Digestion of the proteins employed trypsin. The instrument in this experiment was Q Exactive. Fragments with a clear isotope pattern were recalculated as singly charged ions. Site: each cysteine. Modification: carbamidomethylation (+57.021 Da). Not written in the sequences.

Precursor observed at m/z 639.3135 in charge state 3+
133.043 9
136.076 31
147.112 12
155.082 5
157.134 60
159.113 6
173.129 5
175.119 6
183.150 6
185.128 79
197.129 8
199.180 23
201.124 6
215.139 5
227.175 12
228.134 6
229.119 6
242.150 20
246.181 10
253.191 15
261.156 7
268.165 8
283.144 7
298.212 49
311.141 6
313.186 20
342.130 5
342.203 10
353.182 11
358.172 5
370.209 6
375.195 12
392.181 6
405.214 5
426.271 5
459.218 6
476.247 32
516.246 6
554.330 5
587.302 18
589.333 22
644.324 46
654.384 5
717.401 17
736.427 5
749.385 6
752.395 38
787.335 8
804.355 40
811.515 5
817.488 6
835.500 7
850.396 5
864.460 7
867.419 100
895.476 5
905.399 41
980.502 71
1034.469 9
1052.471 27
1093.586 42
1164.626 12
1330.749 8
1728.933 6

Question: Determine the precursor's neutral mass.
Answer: 1914.919 Da, calculated as (m/z − 1.00728) × 3.

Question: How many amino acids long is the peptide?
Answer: It has 16 residues.

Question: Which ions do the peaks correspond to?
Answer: 133.043 imm. C(cam); 136.076 imm. Y; 147.112 y(1); 157.134 a(2); 185.128 b(2); 246.181 y(2); 313.186 b(3); 342.130 int(PDE); 370.209 int(QLQ); 405.214 int(LQY); 426.271 b(4); 554.330 b(5); 587.302 y(5); 644.324 y(6); 787.335 y(7)-NH3; 804.355 y(7); 864.460 b(7); 905.399 y(8); 1034.469 y(9)-H2O; 1052.471 y(9)

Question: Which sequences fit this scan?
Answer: ALQLQYFFTCGPDEVK, probability 99%